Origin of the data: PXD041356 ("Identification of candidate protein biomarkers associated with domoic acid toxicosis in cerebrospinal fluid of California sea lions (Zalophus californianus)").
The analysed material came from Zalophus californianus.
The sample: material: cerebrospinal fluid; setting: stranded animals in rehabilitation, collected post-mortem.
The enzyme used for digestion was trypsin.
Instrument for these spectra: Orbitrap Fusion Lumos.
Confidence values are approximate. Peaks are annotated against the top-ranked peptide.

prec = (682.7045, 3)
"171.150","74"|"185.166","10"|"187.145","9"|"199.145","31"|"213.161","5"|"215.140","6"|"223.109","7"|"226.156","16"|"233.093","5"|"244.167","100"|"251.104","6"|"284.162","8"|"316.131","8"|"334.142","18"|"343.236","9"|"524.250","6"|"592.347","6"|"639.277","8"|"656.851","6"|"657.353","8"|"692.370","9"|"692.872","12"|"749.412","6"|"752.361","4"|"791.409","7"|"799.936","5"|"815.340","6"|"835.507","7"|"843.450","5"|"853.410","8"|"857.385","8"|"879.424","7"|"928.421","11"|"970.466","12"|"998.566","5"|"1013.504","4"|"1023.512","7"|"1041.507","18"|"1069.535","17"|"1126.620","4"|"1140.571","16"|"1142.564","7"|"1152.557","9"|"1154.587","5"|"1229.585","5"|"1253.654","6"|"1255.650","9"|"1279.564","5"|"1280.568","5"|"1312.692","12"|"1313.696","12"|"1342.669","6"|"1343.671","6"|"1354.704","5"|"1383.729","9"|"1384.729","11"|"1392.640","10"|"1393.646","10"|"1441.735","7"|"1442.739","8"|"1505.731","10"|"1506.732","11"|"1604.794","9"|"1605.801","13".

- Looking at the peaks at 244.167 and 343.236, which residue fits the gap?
  That is a gap of 99.069, so it matches valine (V) (residue mass 99.068).

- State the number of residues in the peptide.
  18 residues.

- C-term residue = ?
  Lysine, written K.

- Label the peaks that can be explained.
  244.167 (y2 +PK), 343.236 (y3 +V), 835.507 (y7), 998.566 (y8 +Y), 1126.620 (y9 +Q), 1312.692 (y11 +GE), 656.851 (y11²⁺), 1383.729 (y12 +A), 692.370 (y12²⁺), 199.145 (b2 +VV), 226.156 (y2-H2O), 171.150 (a2), 657.353 (y11²⁺ M+1), 692.872 (y12²⁺ M+1), 1313.696 (y11 M+1), 1384.729 (y12 M+1)

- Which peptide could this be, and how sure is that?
  VVYSTLAGEQYHELLVPK (near certain, 99%)

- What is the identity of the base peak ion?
  The peak at m/z 244.167 comes from y2, that is, the last 2 residues (PK), charge 1+.

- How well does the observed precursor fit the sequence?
  Calc. m/z 682.7017, error +4.1 ppm.

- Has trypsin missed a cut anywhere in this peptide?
  No missed cleavages.